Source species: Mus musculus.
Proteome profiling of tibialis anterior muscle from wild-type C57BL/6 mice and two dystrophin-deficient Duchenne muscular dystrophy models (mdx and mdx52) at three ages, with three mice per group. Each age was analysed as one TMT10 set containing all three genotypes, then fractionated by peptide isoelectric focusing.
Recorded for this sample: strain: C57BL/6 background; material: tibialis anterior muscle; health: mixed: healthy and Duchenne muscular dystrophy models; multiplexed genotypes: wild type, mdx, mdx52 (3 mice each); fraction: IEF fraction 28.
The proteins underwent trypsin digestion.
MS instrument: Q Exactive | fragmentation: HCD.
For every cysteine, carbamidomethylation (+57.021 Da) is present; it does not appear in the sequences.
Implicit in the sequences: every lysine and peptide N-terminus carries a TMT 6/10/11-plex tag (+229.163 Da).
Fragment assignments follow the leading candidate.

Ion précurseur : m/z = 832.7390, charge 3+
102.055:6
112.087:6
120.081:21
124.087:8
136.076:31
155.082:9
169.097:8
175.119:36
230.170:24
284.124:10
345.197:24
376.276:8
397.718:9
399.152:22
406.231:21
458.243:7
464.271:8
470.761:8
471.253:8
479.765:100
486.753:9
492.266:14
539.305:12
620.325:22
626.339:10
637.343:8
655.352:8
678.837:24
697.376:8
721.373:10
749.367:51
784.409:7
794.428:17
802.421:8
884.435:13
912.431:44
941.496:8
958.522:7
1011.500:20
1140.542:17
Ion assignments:
- y1 +R, 175.119
- y7 2+, 406.231
- y8 +F, 958.522
- y8 2+, 479.765
- y12 2+, 678.837
- b1 +D, 345.197
- b2 +F, 492.266
- b3 +Q, 620.325
- b4 +E, 749.367
- b5 +Y, 912.431
- b6 +V, 1011.500
- b7 +E, 1140.542
- y4-NH3, 539.305
- y5-NH3, 626.339
- y6-NH3, 697.376
- y7-NH3, 794.428
- y7-NH3 2+, 397.718
- y8-NH3, 941.496
- y8-H2O 2+, 470.761
- y8-NH3 2+, 471.253
- a2, 464.271
- a4, 721.373
- a5, 884.435
- internal-PG, 155.082
- internal-PA, 169.097
- internal-EPG, 284.124
- internal-PGED, 399.152
- internal-PASPQR, 637.343
- Imm-E, 102.055
- Imm-R-NH3, 112.087
- Imm-F, 120.081
- Imm-Y, 136.076
- cleaved tag, 230.170
Top candidate: DFQEYVEPGEDFPASPQRR
Est. probability: 99%
PTMs: only the fixed ones
Elemental formula: C108[13C]4H163N28[15N]O36
Intensity explained: 92%
Observed mass: 2495.195 Da
Order taken from the database: P8-D11, P13-R18